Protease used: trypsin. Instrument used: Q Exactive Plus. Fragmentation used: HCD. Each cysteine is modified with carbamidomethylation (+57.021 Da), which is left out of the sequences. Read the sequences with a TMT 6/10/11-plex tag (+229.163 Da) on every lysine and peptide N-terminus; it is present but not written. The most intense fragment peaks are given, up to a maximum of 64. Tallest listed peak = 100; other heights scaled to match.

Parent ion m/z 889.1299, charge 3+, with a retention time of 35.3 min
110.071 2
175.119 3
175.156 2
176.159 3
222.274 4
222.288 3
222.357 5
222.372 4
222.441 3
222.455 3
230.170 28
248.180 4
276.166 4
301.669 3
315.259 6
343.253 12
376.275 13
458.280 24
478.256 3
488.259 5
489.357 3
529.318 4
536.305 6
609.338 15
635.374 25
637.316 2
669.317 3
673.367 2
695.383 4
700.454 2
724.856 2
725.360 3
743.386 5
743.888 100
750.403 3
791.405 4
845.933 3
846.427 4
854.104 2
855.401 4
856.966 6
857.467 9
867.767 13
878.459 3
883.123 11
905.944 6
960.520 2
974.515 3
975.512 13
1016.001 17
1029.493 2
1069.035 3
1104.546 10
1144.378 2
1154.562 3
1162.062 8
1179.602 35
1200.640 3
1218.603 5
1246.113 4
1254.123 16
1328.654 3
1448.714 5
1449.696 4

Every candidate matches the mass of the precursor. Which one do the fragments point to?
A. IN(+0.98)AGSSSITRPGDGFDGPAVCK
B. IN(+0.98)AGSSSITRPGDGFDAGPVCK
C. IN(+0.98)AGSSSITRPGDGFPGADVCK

The peptide is IN(+0.98)AGSSSITRPGDGFPGADVCK (C). b and y ions matched: 20 for A, 20 for B and 22 for C.

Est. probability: 99%
Labelled peaks:
230.170 → whole tag
315.259 → a1
343.253 → b1
376.275 → y1
458.280 → b2
488.259 → y7++
529.318 → b3
536.305 → y2
609.338 → b10++
635.374 → y3
673.367 → b5
724.856 → y12++
725.360 → y12++ isotope
743.888 → b13++
750.403 → y4
845.933 → b15++
846.427 → b15++ isotope
878.459 → y6
883.123 → precursor-H2O+++
960.520 → b8
975.512 → y7
1016.001 → b19++
1069.035 → y19++
1104.546 → y20++
1162.062 → y21++
1179.602 → y9
1200.640 → b10-NH3
1448.714 → y12